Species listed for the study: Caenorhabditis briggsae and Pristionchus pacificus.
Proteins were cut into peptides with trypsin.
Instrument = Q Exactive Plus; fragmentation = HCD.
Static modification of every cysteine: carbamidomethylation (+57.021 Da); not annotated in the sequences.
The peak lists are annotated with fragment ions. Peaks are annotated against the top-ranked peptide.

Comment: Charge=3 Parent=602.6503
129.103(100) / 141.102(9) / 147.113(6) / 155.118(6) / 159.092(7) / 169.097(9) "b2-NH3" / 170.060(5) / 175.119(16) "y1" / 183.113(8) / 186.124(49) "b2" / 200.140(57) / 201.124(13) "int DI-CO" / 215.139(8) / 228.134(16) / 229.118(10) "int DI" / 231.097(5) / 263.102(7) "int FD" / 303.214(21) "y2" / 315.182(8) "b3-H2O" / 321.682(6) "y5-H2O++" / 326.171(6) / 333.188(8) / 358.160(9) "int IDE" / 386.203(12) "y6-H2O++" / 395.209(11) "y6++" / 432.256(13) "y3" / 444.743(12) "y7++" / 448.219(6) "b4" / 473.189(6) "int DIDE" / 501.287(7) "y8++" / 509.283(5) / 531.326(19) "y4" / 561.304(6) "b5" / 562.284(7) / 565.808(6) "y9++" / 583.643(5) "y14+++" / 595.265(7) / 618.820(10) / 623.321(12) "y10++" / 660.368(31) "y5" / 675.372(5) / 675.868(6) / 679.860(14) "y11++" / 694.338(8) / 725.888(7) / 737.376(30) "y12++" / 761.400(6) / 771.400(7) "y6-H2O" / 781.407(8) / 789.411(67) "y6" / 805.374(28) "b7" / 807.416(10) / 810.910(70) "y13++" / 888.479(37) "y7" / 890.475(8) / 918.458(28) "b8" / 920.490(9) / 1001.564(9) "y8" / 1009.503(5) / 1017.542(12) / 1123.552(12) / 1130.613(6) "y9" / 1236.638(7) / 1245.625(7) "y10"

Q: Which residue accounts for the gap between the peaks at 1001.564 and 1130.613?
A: The gap equals 129.049 and corresponds to glutamate (E), which has a residue mass of 129.043.

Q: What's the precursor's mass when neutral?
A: Applying (m/z − 1.00728) × 3 yields 1804.929 Da.

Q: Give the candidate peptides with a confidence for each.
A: GKFDIDELVEEVEKR
Confidence: 99%